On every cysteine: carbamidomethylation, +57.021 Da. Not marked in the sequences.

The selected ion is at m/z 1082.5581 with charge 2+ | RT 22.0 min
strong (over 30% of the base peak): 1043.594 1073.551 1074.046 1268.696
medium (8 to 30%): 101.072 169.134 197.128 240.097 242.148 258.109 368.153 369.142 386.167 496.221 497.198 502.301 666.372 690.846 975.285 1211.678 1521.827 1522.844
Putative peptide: QEQQEGPVGPAPSR(+10.01)PALQEK(+8.01)
How sure: highly likely, 90%
Could also be: n/a
Chemical formula: C79[13C]12H148N22[15N]6O32; Bond coverage: 6 of 19; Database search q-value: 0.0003; Taxon: Homo sapiens; Neutral mass: 2163.102 Da
Peak annotations: 101.072 a1; 169.134 int PV-28; 197.128 int PV; 240.097 b2-18; 242.148 int LQ; 258.109 b2; 368.153 b3-18; 369.142 b3-17; 386.167 b3; 496.221 b4-18; 497.198 b4-17; 1043.594 y9; 1073.551 precursor-18^2; 1074.046 precursor-17^2; 1211.678 y11; 1268.696 y12; 1521.827 y15

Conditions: Sample: Homo sapiens. Experimental condition: strain: HEK293T; material: nuclear extract pull-down; extract: mononucleosome pull-down, in-gel digest; bait: H2AK119ub1 mononucleosome and unmodified H2A mononucleosome mixed. The protease used was trypsin. Acquisition: HCD on Q Exactive.